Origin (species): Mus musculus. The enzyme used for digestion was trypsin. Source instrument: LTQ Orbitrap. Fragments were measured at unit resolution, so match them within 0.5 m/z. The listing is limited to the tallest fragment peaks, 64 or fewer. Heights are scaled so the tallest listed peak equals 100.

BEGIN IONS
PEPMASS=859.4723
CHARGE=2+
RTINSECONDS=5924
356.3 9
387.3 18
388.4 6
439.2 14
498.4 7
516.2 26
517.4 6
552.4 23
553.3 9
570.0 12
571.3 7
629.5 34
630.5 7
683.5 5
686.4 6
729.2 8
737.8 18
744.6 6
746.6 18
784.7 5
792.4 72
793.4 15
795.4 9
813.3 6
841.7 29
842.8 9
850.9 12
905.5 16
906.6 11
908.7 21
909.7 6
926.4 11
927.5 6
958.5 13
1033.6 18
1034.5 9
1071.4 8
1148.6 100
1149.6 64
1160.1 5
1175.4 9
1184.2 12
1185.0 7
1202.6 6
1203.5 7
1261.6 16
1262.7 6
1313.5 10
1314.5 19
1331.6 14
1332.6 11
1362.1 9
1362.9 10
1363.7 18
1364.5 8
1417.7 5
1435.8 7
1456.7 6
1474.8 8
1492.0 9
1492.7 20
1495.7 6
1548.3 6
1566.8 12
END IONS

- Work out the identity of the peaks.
  y3 (387.3), y4 (516.2), y5 (629.5), y6 (792.4), y7 (905.5), y8 (1033.6), y9 (1148.6), y10 (1261.6), y11 (1362.9), y12^2 (746.6), b3 (356.3), b7 (813.3), b8 (926.4), b10 (1202.6), b11 (1331.6), y12-NH3 (1474.8), b4-H2O (439.2), b5-H2O (552.4), b7-H2O (795.4), y3 isotope (388.4), b5-H2O isotope (553.3), y5 isotope (630.5), y6 isotope (793.4), y7 isotope (906.6), b8 isotope (927.5), y8 isotope (1034.5), y9 isotope (1149.6), y10 isotope (1262.7), b11 isotope (1332.6)

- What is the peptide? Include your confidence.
  LLETIDQLYLEYAK[+6.0201], almost certain